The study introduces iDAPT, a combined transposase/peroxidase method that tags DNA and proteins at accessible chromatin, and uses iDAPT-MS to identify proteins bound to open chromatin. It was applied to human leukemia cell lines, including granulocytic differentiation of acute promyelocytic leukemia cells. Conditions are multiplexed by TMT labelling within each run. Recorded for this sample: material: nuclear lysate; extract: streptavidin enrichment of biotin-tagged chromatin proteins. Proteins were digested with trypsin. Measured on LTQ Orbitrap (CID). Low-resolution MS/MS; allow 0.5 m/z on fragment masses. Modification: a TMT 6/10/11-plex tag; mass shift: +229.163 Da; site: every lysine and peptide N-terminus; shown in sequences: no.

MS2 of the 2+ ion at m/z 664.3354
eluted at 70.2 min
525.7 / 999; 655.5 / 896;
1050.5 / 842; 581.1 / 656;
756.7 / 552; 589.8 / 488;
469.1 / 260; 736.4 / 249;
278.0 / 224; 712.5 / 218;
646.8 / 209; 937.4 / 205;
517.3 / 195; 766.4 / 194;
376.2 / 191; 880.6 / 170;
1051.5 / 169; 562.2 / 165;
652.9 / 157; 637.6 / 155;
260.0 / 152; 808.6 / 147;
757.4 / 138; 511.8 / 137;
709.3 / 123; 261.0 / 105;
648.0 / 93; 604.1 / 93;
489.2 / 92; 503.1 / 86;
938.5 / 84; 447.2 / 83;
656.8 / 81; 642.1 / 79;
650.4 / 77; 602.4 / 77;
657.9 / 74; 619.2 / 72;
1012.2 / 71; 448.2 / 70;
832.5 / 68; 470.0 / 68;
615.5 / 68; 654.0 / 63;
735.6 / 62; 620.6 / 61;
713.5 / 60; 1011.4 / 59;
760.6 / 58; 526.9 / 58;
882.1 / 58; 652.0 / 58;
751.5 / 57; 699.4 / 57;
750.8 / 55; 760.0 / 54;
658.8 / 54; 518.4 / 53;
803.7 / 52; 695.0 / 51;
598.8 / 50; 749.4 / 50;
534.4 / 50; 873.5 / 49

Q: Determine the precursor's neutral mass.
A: M = (m/z − 1.00728) × 2 = 1326.656 Da.

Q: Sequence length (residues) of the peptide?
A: Peptide length = 10 residues.

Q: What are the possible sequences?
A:
#1 AFNFGNGLQM - 99%

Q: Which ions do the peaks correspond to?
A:
260.0,y2-18
278.0,y2
534.4,a3
562.2,y5 or b3
619.2,y6
655.5,precursor-18^2
709.3,b4
766.4,b5 or y7
937.4,b7
938.5,b7 13C
1050.5,b8
1051.5,b8 13C

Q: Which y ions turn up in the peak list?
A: y2 and y6.

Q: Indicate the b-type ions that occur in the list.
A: b4, b7 and b8.

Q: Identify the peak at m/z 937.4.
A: That peak, m/z 937.4, is b7: the first 7 residues (AFNFGNG), charge 1+.